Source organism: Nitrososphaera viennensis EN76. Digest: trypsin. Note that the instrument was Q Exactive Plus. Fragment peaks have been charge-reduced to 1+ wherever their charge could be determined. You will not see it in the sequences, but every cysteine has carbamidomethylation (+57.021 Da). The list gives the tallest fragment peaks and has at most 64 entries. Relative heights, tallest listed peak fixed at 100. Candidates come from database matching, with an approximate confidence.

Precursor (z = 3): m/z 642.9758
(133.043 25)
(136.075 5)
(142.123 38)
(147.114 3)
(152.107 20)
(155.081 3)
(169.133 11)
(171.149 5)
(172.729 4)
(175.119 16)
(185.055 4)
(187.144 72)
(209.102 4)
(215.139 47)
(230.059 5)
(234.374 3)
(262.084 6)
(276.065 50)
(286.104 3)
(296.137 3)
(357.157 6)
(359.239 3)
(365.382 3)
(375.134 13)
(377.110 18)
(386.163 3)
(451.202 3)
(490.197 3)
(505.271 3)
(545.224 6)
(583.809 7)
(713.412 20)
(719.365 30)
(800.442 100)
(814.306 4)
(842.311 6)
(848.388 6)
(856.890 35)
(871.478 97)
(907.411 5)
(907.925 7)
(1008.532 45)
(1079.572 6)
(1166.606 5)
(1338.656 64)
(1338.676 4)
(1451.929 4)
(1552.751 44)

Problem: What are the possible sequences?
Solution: LTCDVGDSAHASAPWLAR
Assignment confidence: 0.99

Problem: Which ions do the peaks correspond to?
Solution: 175.119 [y1+] | 359.239 [y3+] | 713.412 [y6+] | 800.442 [y7+] | 871.478 [y8+] | 1008.532 [y9+] | 1079.572 [y10+] | 1166.606 [y11+] | 583.809 [y11++] | 1338.656 [y13+] | 719.365 [y14++] | 1552.751 [y15+] | 856.890 [y16++] | 907.411 [y17++] | 215.139 [b2+] | 490.197 [b4+] | 848.388 [y16-NH3++] | 357.157 [b3-H2O+] | 187.144 [a2+] | 209.102 [internal AH] | 262.084 [internal TC] | 276.065 [internal CD] | 296.137 [internal SAH] | 375.134 [internal CDV] | 377.110 [internal TCD] | 133.043 [immonium C(cam)]